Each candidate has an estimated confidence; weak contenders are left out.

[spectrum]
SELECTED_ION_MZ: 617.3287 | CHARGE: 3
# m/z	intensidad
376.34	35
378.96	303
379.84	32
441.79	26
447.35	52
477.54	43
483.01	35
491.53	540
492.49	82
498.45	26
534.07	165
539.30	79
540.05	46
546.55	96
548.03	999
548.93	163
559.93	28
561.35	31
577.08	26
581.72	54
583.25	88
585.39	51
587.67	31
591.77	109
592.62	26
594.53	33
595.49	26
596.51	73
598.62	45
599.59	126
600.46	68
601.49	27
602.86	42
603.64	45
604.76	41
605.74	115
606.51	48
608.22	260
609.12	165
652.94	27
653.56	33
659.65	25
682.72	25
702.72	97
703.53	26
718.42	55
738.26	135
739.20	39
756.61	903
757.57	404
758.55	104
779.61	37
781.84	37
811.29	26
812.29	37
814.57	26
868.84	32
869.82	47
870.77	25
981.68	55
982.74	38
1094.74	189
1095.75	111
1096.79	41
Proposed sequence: VM[Oxidation]QGHAGANVIPLVASNR
Posterior probability: 0.99
Modifications: oxidation on M2 | Theoretical neutral mass: 1848.9629 Da | Precursor error: +0.8 ppm | Intensity explained: 60% | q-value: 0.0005 | Organism: Selaginella moellendorffii
Peak assignments:
376.34 → y3
378.96 → y7++
447.35 → y4
491.53 → b10++
546.55 → y5
548.03 → b11++
596.51 → b12++
659.65 → y6
702.72 → b14++
738.26 → b15++
756.61 → y7
757.57 → y7 isotope
869.82 → y8
870.77 → y8 isotope
981.68 → b10
982.74 → b10 isotope
1094.74 → b11
1095.75 → b11 isotope

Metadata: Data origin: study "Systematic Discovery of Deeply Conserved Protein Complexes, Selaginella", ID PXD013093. Sample species: Selaginella moellendorffii. Sample details: run type: fraction series; material: green tissue; extract: native protein extract, size exclusion chromatography; fraction: SEC fraction 23. Enzyme: trypsin. The peptides were measured on Orbitrap Fusion Lumos. Fragments were measured at unit resolution, so match them within 0.5 m/z.